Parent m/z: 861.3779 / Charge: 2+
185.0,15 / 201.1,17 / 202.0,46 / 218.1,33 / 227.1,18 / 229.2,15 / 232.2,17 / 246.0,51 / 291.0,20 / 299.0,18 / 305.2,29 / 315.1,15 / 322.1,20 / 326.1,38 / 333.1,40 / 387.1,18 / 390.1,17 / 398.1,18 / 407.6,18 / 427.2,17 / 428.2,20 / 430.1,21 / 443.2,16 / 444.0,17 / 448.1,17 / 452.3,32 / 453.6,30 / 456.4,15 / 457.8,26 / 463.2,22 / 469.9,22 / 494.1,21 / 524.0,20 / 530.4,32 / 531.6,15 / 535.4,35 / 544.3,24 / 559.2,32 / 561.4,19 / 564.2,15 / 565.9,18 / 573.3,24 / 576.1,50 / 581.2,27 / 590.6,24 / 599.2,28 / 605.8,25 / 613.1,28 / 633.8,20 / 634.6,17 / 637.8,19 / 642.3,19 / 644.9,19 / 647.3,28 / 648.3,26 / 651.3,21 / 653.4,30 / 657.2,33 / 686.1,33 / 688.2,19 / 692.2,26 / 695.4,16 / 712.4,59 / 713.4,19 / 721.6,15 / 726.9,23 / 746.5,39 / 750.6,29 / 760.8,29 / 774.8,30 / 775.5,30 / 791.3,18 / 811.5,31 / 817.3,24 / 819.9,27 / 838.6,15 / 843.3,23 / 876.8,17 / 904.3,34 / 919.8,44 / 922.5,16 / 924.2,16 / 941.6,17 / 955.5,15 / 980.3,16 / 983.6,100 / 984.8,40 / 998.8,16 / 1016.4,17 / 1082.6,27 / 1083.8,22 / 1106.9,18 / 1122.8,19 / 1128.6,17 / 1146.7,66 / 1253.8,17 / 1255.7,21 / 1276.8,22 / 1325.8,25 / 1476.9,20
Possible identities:
  MNSNEYGDVLFM(ox)SAK, confident, 99%
Molecular formula: C73H112N18O26S2
Explained intensity: 29%
Bonds covered: 8 of 14
Species: Ruminiclostridium cellulolyticum
Observed mass: 1720.741 Da
Peak labels:
  452.3 y4
  599.2 y5
  712.4 y6
  811.5 y7
  983.6 y9
  1146.7 y10
  1476.9 y13
  246.0 b2
  333.1 b3
  576.1 b5
  201.1 y2-NH3
  1128.6 y10-H2O
  315.1 b3-H2O
  430.1 b4-NH3
  559.2 b5-NH3
  218.1 y2 or a2
  305.2 y3 or a3
  695.4 y12^2+ or y6-NH3
  713.4 y6 isotope
  984.8 y9 isotope

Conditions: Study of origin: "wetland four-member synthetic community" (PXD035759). Sample details: organism: Ruminiclostridium cellulolyticum + Desulfovibrio vulgaris + Methanospirillum hungatei + Methanosaeta concilii; strain: H10 + Hildenborough + JF-1 + GP6; material: cells (quad-culture cell pellet); medium: modified VM medium with 10 g/L cellulose. For digestion, trypsin was used. Peptides were fragmented with HCD and the spectra were recorded on LTQ Orbitrap Elite. Fragment m/z values are accurate only to about 0.5.